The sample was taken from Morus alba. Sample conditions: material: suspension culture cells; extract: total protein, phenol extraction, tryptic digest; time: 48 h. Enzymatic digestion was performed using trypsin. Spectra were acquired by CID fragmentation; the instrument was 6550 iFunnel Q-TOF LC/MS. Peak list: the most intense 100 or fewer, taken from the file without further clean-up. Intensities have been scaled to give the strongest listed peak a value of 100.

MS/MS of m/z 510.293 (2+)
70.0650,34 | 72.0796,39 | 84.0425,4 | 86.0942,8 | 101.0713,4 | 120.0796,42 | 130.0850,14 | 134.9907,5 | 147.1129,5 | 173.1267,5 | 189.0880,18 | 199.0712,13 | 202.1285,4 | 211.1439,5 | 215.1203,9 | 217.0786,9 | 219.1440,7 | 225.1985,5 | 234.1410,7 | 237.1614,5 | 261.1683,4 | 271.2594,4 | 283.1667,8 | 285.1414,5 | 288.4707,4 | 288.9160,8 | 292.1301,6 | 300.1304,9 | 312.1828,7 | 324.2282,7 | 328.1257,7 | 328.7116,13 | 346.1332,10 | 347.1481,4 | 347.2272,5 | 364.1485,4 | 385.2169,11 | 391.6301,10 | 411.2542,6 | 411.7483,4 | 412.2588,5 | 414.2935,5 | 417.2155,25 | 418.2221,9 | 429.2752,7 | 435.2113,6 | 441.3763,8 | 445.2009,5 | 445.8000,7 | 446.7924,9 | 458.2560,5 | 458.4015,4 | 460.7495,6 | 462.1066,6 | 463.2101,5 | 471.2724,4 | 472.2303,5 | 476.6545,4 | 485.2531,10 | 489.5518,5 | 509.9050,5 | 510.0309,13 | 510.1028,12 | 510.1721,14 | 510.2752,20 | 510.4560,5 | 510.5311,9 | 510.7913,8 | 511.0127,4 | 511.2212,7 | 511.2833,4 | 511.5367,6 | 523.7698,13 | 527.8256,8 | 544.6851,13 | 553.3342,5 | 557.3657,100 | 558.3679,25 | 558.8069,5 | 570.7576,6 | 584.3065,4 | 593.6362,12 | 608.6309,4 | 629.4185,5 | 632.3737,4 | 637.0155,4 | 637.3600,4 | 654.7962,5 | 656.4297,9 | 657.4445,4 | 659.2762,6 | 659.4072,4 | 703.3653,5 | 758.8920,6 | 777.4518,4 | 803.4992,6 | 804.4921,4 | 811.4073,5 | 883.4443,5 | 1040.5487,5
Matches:
* ESFVPLLSK | 99%
PTMs: none
Chemical formula: C48H78N10O14
Cleavages seen: 6 of 8
Residues whose order the peaks leave open: E1-S2, P5-L6
Marked peaks: y(5) at 557.3657; immonium F at 120.0796; immonium V at 72.0796; immonium P at 70.0650; y(5) iso1 at 558.3679; a(2) at 189.0880; y(1)-NH3 at 130.0850; b(2)-H2O at 199.0712; b(3)-H2O at 346.1332; b(2) at 217.0786; y(6) at 656.4297; immonium L/I at 86.0942; y(2) at 234.1410; int. PLL at 324.2282; y(7) at 803.4992; b(4)-H2O at 445.2009; y(1) at 147.1129; int. PL at 211.1439; y(3) at 347.2272; b(4) at 463.2101; immonium E-H2O at 84.0425; b(3) at 364.1485